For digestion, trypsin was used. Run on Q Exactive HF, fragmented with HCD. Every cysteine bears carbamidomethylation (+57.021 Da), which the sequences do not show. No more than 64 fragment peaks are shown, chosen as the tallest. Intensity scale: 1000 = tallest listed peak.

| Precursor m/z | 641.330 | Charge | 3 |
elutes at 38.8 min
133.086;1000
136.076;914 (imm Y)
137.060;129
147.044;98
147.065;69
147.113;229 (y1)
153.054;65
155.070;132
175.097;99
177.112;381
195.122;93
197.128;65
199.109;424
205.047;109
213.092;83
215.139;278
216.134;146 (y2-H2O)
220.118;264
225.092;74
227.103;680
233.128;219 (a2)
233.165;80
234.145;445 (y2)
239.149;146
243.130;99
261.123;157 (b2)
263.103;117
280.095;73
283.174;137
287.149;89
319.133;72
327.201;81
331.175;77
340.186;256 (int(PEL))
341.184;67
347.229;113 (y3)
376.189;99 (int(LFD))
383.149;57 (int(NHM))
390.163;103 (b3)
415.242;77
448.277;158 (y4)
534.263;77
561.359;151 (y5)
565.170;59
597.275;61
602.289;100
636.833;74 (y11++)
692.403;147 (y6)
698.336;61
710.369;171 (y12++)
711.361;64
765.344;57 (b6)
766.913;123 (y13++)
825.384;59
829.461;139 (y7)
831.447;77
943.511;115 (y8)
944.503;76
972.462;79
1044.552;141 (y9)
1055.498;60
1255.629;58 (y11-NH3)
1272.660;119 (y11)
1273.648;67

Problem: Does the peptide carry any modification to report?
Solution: No, none to report.

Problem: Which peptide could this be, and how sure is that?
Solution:
- YPELFDLTNHMLTLSK | secure

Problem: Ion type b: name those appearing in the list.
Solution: b2, b3 and b6.

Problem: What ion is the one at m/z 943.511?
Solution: Ion: y8. m/z: 943.511. Corresponds to the last 8 residues (NHMLTLSK), charge 1+.

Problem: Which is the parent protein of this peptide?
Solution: Merozoite surface protein 1 (Q1WDD5), residues 105 to 120; number of other genes with the same peptide: 37.